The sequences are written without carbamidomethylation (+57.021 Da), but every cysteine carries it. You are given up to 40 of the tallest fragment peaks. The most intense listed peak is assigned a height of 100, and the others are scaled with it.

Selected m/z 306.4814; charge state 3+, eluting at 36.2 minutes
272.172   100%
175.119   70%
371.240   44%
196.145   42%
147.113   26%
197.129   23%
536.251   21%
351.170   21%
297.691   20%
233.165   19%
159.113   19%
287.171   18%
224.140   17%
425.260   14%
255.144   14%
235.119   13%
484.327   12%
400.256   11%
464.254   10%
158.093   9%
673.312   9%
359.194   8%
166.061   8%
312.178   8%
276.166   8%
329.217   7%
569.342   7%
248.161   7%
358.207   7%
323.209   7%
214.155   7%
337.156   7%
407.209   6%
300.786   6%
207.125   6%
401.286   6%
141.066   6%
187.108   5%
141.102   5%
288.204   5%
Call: FPHEMTR
How sure: 0.99
PTMs: none; Chemical formula: C40H60N12O11S; Mass error: -0.2 ppm; Explained intensity: 20%; Backbone bonds with an ion: 5 of 6; Neutral mass: 916.422 Da; Order taken from the database: F1-P2
Annotation: y1-NH3 158.093, y1 175.119, y2 276.166, y5(2+) 337.156, y3 407.209, y4 536.251, y5 673.312

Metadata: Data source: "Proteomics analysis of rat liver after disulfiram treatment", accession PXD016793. Organism(s): Rattus norvegicus. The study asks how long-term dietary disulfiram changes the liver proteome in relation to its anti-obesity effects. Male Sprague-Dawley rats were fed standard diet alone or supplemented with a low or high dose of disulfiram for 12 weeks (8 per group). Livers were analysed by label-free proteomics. The sample: strain: Sprague-Dawley; material: liver; treatment: disulfiram; dose: 100 mg/kg body weight; medium: standard diet; time: 12 weeks. Digestion was done with trypsin. Spectra from Q Exactive, fragmentation method HCD.